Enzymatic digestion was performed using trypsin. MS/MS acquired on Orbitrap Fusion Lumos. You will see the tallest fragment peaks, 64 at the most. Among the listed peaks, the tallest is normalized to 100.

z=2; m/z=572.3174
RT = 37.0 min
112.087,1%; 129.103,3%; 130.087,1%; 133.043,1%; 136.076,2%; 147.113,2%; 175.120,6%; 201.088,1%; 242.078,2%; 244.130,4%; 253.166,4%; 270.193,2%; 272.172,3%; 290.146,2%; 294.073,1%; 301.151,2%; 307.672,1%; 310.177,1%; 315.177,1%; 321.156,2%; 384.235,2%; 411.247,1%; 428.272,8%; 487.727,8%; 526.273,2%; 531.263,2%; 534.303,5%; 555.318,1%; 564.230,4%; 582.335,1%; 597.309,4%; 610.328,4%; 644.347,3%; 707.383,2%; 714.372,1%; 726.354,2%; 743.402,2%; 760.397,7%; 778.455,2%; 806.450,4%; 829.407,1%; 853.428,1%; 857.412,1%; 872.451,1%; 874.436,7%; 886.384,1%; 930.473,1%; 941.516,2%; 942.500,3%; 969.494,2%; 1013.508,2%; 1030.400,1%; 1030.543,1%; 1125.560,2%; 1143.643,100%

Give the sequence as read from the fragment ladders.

The precursor m/z of 572.3174 at charge 2+ translates to a neutral mass of 1142.620 Da.

y series, reading in from the C-terminus, initial value water plus a proton (19.018):
y1 175.120: +156.102 = R
y(n) 534.303: +359.183 = a gap that this step does not resolve
y(n) 760.397: +226.094 = perhaps E + P (order unknown)
y(n) 874.436: +114.039 = N
y(n) 1030.543: +156.107 = R
What remains between the final y ion and the whole peptide (MH+)? 113.08 = L/I

Reading from the N-terminal end, the b series starts at a proton (1.007):
b2 270.193: +269.186 = perhaps L/I + R (order unknown)
b3 384.235: +114.042 = N
b5 610.328: +226.093 = perhaps E + P (order unknown)
b6 707.383: +97.055 = P
b7 806.450: +99.067 = V
The gap from the last b ion to the whole peptide (MH+, less water) is 319.17, which corresponds to perhaps R + Y (order unknown)

From b 806.450, y 175.120 and the neutral mass: 163.06 = Y

These steps get as far as LRN[226.093]PVYR, leaving the gaps open. I and L are not distinguished.

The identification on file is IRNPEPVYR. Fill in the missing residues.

PE accounts for the 226.093 gap (calc. 226.095).
Peptide mass: 1142.620 Da (calculated).

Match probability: 99%
Annotation: 874.44 y_7; 760.40 y_6; 175.12 y_1; 534.30 y_4; 610.33 b_5; 253.17 b_2-NH3; 806.45 b_7; 136.08 imm. Y; 1013.51 y_8-NH3; 778.46 a_7; 707.38 b_6; 321.16 y_2-NH3; 270.19 b_2; 384.24 b_3; 857.41 y_7-NH3; 1030.54 y_8; 112.09 imm. R-NH3; 582.34 a_5